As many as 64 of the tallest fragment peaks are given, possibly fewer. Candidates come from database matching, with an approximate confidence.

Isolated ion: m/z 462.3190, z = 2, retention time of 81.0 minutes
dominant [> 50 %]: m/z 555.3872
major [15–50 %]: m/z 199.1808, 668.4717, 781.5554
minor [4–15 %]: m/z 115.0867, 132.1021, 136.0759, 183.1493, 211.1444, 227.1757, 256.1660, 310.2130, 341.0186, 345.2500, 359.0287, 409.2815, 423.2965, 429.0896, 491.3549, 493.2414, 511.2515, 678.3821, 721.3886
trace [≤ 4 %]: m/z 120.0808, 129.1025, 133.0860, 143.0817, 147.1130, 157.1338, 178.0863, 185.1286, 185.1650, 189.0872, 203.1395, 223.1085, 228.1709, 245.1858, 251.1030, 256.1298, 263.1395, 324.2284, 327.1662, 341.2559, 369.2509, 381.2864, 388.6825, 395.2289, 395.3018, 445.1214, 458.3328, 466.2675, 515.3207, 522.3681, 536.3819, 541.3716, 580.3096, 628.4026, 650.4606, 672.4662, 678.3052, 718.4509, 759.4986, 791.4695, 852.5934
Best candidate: AALIPLVVK
Confidence: 60%
Also possible: AAIIPLVVK [35%]
Neutral mass: 922.623 Da
Peaks accounted for, assuming the first: y1 = 147.1130, y3 = 345.2500, y4 = 458.3328, y5 = 555.3872, y6 = 668.4717, y7 = 781.5554, y8 = 852.5934, b2 = 143.0817, b3 = 256.1660, b4 = 369.2509, y1-18 = 129.1025, a2 = 115.0867, a3 = 228.1709, a4 = 341.2559, internal AL-28 = 157.1338, internal IP-28 = 183.1493, internal AL = 185.1286, internal LI-28 = 199.1808, internal IP = 211.1444, internal LI = 227.1757, internal PLV = 310.2130, internal LIP = 324.2284, internal PLVV = 409.2815, internal IPLV = 423.2965

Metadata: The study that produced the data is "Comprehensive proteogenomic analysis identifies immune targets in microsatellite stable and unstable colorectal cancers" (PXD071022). Taxonomy: Homo sapiens. Experimental condition: material: primary tumor tissue (colon); clinical group: gastrointestinal stromal tumor; extract: HLA class I peptides (W6/32 immunoprecipitation). The experiment did not involve protease digestion of the sample. The mass spectrometer was Orbitrap Ascend.